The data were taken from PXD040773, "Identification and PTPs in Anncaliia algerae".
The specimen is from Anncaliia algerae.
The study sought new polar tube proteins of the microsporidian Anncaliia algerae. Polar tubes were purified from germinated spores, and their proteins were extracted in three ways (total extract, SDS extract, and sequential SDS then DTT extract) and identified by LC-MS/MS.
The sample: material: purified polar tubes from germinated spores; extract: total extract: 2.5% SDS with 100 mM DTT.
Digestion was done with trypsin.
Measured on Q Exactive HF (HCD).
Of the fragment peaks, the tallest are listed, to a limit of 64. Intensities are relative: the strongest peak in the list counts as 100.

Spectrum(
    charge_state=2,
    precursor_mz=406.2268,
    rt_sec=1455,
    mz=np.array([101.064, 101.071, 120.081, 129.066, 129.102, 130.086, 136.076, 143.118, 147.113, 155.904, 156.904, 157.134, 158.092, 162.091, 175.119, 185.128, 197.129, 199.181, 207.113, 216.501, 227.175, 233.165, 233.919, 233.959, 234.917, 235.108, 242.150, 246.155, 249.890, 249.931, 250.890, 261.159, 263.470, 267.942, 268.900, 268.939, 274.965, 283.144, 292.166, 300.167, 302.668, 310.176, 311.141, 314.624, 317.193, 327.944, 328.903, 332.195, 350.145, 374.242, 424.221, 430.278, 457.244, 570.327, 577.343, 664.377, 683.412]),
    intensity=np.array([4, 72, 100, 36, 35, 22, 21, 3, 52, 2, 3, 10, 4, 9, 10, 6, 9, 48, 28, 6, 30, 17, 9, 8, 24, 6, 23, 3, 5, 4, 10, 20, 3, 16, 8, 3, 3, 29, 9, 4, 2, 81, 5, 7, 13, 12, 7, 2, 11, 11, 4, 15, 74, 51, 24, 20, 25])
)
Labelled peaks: {"175.119": "y1+ +R", "246.155": "y2+ +A", "317.193": "y3+ +A", "430.278": "y4+ +I", "577.343": "y5+ +F", "664.377": "y6+ +S", "235.108": "b2+ +FS", "158.092": "y1-NH3+", "300.167": "y3-NH3+", "207.113": "a2+", "332.195": "internal FIA", "120.081": "imm. F"}
Best hit: FSFIAAR
Est. probability: 0.99
Mods: none; Elemental formula: C39H58N10O9; Calculated monoisotopic mass: 810.4388 Da; Intensity explained: 21%; Bonds covered: 6 of 6; Observed mass: 810.439 Da